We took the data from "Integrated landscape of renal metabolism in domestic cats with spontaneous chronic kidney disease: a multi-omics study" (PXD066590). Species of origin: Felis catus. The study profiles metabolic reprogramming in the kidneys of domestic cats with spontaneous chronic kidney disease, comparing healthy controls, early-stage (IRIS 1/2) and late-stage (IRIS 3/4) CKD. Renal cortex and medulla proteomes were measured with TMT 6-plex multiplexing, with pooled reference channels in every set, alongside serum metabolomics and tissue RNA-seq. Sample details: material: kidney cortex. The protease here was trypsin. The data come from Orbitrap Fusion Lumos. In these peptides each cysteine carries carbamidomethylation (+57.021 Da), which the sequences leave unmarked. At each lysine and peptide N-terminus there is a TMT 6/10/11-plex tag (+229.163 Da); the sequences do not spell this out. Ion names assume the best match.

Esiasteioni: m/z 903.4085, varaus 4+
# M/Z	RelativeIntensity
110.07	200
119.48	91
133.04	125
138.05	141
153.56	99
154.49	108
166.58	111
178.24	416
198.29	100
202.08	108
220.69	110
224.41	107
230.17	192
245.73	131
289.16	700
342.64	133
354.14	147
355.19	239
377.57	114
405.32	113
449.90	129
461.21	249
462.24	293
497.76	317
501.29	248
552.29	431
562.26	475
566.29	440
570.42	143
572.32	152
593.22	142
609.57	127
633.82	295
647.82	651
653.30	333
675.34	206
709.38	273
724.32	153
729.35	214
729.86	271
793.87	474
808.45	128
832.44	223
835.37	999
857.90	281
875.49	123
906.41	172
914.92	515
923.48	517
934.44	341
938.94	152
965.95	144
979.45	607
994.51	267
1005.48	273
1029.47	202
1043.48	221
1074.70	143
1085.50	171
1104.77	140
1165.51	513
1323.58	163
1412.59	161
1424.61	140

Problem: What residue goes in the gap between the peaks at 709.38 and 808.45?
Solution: The gap amounts to 99.07; the matching residue is valine (V) at residue mass 99.07.

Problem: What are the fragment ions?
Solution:
110.07	imm. H
133.04	imm. C(cam)
230.17	cleaved tag
289.16	y2
355.19	b5^2
461.21	y4
462.24	b7^2
497.76	b8^2
501.29	b3
562.26	y5
566.29	b9^2
572.32	b4
647.82	b10^2
653.30	b15^3
675.34	y6
709.38	b5
729.35	b11^2
729.86	b11^2 iso1
793.87	b12^2
808.45	b6
835.37	y7
857.90	b13^2
906.41	b14-17^2
914.92	b14^2
923.48	b7
934.44	y8
979.45	b15^2
994.51	b8
1005.48	y9
1043.48	b16^2
1165.51	y10
1323.58	y12

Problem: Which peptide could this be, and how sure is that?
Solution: {"AAEAHVDAHYYEQNEQTTGTCAVCITGDNR": "99%"}

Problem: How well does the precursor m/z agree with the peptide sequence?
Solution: Against the calculated m/z of 903.4086, the error is -0.1 ppm.

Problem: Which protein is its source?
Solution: Adenosine kinase (ADK, A0ABI8A0C3), residues 149 to 178.